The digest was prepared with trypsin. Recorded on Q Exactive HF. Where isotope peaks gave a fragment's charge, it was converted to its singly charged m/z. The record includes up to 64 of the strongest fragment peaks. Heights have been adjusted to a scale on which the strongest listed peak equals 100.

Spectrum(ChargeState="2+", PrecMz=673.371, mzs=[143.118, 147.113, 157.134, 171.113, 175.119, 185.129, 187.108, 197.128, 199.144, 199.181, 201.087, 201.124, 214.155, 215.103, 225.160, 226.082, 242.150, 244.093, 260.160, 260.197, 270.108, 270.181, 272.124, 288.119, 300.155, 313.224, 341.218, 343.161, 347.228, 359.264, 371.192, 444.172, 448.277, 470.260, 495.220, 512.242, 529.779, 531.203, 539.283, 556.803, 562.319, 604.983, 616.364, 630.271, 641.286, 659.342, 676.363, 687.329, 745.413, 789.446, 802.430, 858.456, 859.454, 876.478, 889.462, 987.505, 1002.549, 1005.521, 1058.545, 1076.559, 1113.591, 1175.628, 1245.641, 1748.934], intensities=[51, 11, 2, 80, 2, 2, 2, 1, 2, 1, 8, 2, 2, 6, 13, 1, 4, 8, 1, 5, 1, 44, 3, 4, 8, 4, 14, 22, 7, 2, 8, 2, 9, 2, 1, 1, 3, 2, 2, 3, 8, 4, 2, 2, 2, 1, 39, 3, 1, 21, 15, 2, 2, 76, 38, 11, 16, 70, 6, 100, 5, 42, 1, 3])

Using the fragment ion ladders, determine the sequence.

Precursor at m/z 673.371 and 2+, hence neutral mass 1344.727 Da.

Reading the y ions from the C-terminus, with water plus a proton (19.018) as the start:
y1 147.113: +128.095 = K
y2 260.197: +113.084 = L/I
y3 347.228: +87.031 = S
y4 448.277: +101.049 = T
y5 562.319: +114.042 = N
y6 676.363: +114.044 = N
y7 789.446: +113.083 = L/I
y8 876.478: +87.032 = S
y9 1005.521: +129.043 = E
y10 1076.559: +71.038 = A
y11 1175.628: +99.069 = V
Delta (MH+ - last y): 170.11 = possibly A + V, or G + L/I

From the N-terminus, the b series, with one proton (1.007) as its origin:
b2 171.113: +170.106 = possibly A + V, or G + L/I
b3 270.181: +99.068 = V
b4 341.218: +71.037 = A
b5 470.260: +129.042 = E

So far the sequence reads <gap 170.106>VAESLNNTSLK, with masses in place of the unread parts. L stands for leucine or isoleucine, which have the same mass.

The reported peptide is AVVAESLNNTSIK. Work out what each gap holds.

AV weighs 170.106, for the gap of 170.106.
Calculated mass 1344.725 Da; observed 1344.727 Da.

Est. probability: 0.99
Assigned peaks: 143.118 a2 | 147.113 y1 | 171.113 b2 | 199.144 int VV | 201.087 int AE | 201.124 int SL | 260.197 y2 | 270.108 int AES-H2O | 270.181 b3 | 288.119 int AES | 300.155 int VAE | 313.224 a4 | 341.218 b4 | 347.228 y3 | 448.277 y4 | 470.260 b5 | 529.779 y10-H2O++ | 539.283 b6-H2O | 562.319 y5 | 659.342 y6-NH3 | 676.363 y6 | 789.446 y7 | 859.454 y8-NH3 | 876.478 y8 | 987.505 y9-H2O | 1005.521 y9 | 1058.545 y10-H2O | 1076.559 y10 | 1175.628 y11